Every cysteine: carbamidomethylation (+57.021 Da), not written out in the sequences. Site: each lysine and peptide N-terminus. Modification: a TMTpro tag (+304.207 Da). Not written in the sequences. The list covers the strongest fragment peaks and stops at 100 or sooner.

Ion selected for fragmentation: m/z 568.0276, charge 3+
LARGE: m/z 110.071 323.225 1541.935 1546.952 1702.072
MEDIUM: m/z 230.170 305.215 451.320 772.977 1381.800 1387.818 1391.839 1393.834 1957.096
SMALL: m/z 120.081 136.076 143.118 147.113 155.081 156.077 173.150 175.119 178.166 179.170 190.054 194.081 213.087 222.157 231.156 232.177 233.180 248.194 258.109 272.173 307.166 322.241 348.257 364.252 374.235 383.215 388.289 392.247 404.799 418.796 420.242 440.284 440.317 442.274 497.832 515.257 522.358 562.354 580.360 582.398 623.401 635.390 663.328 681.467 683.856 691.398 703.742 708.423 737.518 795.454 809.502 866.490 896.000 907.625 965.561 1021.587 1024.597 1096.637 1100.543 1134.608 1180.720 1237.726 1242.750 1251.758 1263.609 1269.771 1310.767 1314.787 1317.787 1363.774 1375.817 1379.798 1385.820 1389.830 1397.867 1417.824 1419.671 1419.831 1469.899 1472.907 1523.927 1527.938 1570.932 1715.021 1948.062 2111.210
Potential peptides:
1. KVASGEAK (prob. 0.85)
Elemental formula: C57[13C]21H135N13[15N]6O21
Error: +0.2 ppm
Share of listed intensity explained: 23%
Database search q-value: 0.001
Source protein: Histone H1.5 (H1-5, D3ZBN0)
Protein's organism: Rattus norvegicus
Order not shown by the fragments: G5-E6
Peak labels: {"y1": 451.320, "y2": 522.358, "y4": 708.423, "y5": 795.454, "y6": 866.490, "y7": 965.561, "b1": 737.518, "b2++": 418.796, "b3": 907.625, "b4++": 497.832, "b6": 1180.720, "b7": 1251.758, "y4-NH3": 691.398, "p-NH3+++": 562.354, "p": 1702.072, "cleaved tag": 305.215}

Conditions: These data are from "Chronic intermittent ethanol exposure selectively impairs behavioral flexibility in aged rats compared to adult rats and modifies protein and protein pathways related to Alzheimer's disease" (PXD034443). The biological material was derived from Rattus norvegicus. Conditions of this sample: material: hippocampus; time: young adult (8 weeks old at start); tmt mix: ethanol gavage and water gavage rats; fraction: 12. The digesting enzyme was trypsin. The peptides were measured on Q Exactive HF.